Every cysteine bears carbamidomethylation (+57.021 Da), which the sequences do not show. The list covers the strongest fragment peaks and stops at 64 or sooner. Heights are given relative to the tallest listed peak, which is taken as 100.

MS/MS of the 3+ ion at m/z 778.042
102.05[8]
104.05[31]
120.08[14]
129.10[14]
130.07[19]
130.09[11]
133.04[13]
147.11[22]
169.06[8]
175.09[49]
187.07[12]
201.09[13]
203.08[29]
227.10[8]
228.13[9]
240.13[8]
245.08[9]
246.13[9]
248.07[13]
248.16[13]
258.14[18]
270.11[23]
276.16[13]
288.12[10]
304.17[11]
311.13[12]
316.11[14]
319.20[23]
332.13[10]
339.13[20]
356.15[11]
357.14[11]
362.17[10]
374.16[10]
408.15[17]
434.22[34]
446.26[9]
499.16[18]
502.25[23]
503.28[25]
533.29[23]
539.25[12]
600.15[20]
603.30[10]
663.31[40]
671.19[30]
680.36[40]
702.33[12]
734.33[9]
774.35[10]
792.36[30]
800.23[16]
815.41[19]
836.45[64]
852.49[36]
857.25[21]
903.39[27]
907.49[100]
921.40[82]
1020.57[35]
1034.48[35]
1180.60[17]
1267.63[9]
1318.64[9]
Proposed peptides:
#1 KDEESLIPETIDDLMTPEEK (0.90)
Modifications: none
Calculated monoisotopic mass: 2331.1039 Da
Explained intensity: 17%
Backbone bonds with an ion: 8 of 19
Observed mass: 2331.104 Da
Residues the ladder does not order: K1-L6, P8-I11, D12-L14, P17-E18
Assigned peaks: immonium E = 102.05 | immonium M = 104.05 | y1-18 = 129.10 | y2-17(2+) = 130.07 | y1-17 = 130.09 | y1 = 147.11 | b2-17 = 227.10 | y2-18 = 258.14 | y2 = 276.16 | y4 = 502.25 | y9(2+) = 539.25 | y5 = 603.30 | b6 = 702.33 | y6 = 734.33 | b7 = 815.41

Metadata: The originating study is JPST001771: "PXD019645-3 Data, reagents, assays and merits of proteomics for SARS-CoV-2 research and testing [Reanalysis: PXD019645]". Recorded for this sample: material: cells. Digestion of the proteins employed trypsin. Acquisition instrument: Orbitrap Fusion Lumos.